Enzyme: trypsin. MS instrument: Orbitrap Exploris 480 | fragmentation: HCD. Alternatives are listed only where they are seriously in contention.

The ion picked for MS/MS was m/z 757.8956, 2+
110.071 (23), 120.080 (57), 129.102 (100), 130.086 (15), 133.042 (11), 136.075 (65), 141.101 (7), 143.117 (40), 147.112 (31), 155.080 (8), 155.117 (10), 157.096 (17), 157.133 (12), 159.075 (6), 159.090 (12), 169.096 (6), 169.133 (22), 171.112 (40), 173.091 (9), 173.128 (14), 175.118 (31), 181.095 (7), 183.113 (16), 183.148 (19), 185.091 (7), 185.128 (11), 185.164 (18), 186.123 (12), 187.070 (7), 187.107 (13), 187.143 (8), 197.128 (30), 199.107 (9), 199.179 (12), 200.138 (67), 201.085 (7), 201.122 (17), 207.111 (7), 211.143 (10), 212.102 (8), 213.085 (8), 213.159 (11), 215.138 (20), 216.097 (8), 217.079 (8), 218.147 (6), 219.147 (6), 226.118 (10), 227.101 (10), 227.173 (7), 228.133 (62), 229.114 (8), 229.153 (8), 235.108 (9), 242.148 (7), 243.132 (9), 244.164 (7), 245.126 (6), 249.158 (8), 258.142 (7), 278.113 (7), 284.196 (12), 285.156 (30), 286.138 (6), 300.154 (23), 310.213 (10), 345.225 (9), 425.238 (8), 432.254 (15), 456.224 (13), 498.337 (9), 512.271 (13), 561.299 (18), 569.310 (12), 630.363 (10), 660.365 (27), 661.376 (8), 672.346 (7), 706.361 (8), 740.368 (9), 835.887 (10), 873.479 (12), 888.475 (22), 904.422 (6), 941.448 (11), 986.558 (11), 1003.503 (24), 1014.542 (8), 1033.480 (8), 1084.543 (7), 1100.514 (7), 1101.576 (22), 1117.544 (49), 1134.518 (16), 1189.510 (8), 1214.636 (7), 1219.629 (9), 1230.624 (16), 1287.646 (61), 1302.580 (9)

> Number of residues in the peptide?
Residues: 14.

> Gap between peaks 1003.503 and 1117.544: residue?
The gap amounts to 114.041; the matching residue is asparagine (N) at residue mass 114.043.

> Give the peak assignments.
175.118 y1+, 432.254 y4+, 561.299 y5+, 660.365 y6+, 888.475 y8+, 1003.503 y9+, 1117.544 y10+, 1230.624 y11+, 1287.646 y12+, 228.133 b2+, 285.156 b3+, 245.126 y2-NH3+, 1100.514 y10-NH3+, 200.138 a2+, 258.142 internal-GLS, 284.196 internal-LGL, 286.138 internal-VEG, 300.154 internal-EGL

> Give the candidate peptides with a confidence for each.
NLGLNDEVVEGLSR (99%)

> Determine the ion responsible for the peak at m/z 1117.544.
m/z 1117.544 is y10+: the last 10 residues (NDEVVEGLSR), charge 1+.